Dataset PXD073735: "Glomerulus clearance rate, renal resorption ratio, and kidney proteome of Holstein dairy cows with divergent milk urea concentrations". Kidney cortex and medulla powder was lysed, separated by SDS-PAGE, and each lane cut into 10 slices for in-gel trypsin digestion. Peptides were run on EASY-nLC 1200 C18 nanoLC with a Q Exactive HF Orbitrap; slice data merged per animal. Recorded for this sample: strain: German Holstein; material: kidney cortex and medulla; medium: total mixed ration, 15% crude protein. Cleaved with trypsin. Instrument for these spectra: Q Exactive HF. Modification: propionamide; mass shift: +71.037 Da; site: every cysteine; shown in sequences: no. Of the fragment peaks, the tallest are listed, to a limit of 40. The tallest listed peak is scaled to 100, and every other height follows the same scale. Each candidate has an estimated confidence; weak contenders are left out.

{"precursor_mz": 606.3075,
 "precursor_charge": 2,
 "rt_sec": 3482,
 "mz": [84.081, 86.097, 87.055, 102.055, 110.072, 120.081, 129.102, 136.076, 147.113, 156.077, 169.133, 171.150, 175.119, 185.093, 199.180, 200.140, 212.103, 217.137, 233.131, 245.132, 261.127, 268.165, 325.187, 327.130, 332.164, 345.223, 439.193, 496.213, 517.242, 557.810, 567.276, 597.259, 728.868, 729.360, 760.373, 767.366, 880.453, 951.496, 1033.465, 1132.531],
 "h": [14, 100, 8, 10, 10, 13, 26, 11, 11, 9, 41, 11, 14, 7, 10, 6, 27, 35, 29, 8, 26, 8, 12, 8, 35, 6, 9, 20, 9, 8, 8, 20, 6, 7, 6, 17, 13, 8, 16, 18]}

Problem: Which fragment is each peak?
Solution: 86.097 is Imm-L/I | 332.164 is b3+ | 233.131 is a2+ | 261.127 is b2+ | 597.259 is y6+ | 496.213 is y5+ | 767.366 is y8+ | 880.453 is y9+ | 110.072 is Imm-H | 102.055 is Imm-E | 156.077 is y1+ | 439.193 is y4+ | 951.496 is y10+ | 268.165 is b3-CH4SO+

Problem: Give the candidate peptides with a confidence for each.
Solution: M[Oxidation]LALGITGPEGH
Conf.: 0.99

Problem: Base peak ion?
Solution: The peak at m/z 86.097 is the ion Imm-L/I, which here means the immonium ion of leucine or isoleucine.

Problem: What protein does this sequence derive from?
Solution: Dihydropyrimidinase (DPYS, E1BFN6), residues 243 to 254.

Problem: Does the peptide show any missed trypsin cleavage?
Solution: No, none.